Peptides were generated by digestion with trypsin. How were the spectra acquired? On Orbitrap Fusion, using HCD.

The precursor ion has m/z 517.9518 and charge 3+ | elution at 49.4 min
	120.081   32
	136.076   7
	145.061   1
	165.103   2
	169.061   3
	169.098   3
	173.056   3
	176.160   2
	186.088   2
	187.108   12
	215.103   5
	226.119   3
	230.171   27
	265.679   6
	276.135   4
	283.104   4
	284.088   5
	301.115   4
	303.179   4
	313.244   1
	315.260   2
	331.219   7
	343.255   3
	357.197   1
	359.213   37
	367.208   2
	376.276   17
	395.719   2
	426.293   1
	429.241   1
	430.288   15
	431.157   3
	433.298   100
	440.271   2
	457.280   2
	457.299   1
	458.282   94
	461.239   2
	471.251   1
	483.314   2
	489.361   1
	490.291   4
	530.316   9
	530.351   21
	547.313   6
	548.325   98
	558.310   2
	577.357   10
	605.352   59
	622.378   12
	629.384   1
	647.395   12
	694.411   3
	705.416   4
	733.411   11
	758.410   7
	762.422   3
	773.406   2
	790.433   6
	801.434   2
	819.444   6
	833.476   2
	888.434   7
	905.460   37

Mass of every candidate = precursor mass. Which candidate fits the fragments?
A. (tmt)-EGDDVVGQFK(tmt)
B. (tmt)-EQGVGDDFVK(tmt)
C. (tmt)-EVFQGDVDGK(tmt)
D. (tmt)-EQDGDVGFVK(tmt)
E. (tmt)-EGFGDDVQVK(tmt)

(tmt)-EVFQGDVDGK(tmt) (C). Matches (b and y ions) = 2 for A, 2 for B, 12 for C, 2 for D and 2 for E.

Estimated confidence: 0.99
Peak labels: 120.081 is imm. F, 145.061 is internal GD-CO, 173.056 is internal GD, 186.088 is internal QG, 187.108 is internal DV-CO, 215.103 is internal DV, 230.171 is cleaved tag, 276.135 is internal FQ, 301.115 is internal QGD, 331.219 is a1, 359.213 is b1, 376.276 is y1, 430.288 is a2, 433.298 is y2, 440.271 is b2-H2O, 458.282 is b2, 530.316 is y3-H2O, 548.325 is y3, 577.357 is a3, 605.352 is b3, 629.384 is y4-H2O, 647.395 is y4, 705.416 is a4, 733.411 is b4, 762.422 is y5, 773.406 is b5-NH3, 790.433 is b5, 801.434 is y6-H2O, 819.444 is y6, 888.434 is b6-NH3, 905.460 is b6